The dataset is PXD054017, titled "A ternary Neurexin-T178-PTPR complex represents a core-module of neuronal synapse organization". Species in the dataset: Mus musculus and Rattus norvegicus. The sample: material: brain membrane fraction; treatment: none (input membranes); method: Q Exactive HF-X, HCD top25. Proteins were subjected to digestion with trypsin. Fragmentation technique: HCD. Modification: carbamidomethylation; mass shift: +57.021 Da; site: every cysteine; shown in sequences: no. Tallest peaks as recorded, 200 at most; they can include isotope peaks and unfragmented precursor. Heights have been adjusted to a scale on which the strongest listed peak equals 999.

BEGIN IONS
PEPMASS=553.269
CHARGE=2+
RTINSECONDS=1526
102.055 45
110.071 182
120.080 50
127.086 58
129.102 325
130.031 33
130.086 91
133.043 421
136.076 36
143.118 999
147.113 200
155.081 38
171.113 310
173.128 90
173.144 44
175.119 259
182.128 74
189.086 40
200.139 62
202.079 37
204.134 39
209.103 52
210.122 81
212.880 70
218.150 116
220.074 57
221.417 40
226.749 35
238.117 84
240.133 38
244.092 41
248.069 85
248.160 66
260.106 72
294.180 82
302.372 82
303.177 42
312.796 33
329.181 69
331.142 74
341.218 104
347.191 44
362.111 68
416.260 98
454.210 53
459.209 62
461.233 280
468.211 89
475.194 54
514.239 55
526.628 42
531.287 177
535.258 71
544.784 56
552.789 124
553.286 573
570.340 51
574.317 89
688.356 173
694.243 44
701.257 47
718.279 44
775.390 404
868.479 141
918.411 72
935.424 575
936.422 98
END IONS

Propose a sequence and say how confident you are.
1. AVCSNINEAK: 99%

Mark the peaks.
147.113 -> y_1 | 218.150 -> y_2 | 347.191 -> y_3 | 461.233 -> y_4 | 574.317 -> y_5 | 688.356 -> y_6 | 775.390 -> y_7 | 935.424 -> y_8 | 468.211 -> y_8²⁺ | 171.113 -> b_2 | 331.142 -> b_3 | 129.102 -> y_1-H2O | 130.086 -> y_1-NH3 | 200.139 -> y_2-H2O | 329.181 -> y_3-H2O | 459.209 -> y_8-H2O²⁺ | 143.118 -> a_2 | 202.079 -> int. SN | 220.074 -> int. CS-CO | 244.092 -> int. NE | 248.069 -> int. CS | 260.106 -> int. VC | 362.111 -> int. CSN | 475.194 -> int. CSNI | 102.055 -> immonium E | 133.043 -> immonium C(cam) | 936.422 -> y_8+i

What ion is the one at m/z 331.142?
The peak at m/z 331.142 belongs to b_3, i.e. the first 3 residues (AVC), charge 1+.

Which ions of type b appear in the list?
b2 and b3.

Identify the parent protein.
Phosphatidylinositol 3,4,5-trisphosphate-dependent Rac exchanger 2 protein (Prex2, Q3LAC4, Mus musculus), residues 198 to 207 (not unique: other genes encoding it, 1).

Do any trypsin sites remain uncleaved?
Missed sites: 0.